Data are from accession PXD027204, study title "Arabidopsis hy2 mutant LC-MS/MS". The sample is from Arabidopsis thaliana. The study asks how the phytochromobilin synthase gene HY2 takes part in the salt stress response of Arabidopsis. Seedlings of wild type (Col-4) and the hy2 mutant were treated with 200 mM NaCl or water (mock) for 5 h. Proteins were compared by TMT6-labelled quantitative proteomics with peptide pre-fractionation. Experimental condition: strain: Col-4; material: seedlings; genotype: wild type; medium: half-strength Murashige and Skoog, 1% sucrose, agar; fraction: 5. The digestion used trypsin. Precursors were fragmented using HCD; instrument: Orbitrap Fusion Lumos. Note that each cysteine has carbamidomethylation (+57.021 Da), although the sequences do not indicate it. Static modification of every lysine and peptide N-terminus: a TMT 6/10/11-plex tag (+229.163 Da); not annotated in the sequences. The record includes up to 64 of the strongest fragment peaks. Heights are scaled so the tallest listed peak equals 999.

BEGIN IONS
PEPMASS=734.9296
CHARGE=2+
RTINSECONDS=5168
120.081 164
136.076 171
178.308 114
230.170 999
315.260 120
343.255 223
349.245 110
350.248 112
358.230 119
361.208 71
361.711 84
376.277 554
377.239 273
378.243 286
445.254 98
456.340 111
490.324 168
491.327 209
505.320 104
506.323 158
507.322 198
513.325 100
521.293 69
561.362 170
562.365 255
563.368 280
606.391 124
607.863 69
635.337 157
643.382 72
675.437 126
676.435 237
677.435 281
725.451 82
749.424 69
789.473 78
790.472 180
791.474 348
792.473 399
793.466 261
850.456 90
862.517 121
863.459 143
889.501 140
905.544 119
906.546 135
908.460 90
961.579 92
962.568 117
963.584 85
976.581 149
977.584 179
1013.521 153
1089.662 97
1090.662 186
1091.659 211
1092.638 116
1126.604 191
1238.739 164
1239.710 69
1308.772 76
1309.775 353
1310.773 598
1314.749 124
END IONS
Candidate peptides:
1. ILYDEVMK (confidence 0.99)
Mods: only the fixed ones
Molecular formula: C62[13C]8H115N11[15N]2O18S
Monoisotopic mass: 1467.8413 Da
Bond coverage: 6 of 7
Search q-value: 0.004
Precursor neutral mass: 1467.845 Da
Peptide ends: one end was not made by the enzyme
Fragment assignments: 376.28 (y1) | 507.32 (y2) | 606.39 (y3) | 850.46 (y5) | 1013.52 (y6) | 1126.60 (y7) | 343.26 (b1) | 456.34 (b2) | 315.26 (a1) | 136.08 (imm. Y) | 230.17 (cleaved tag)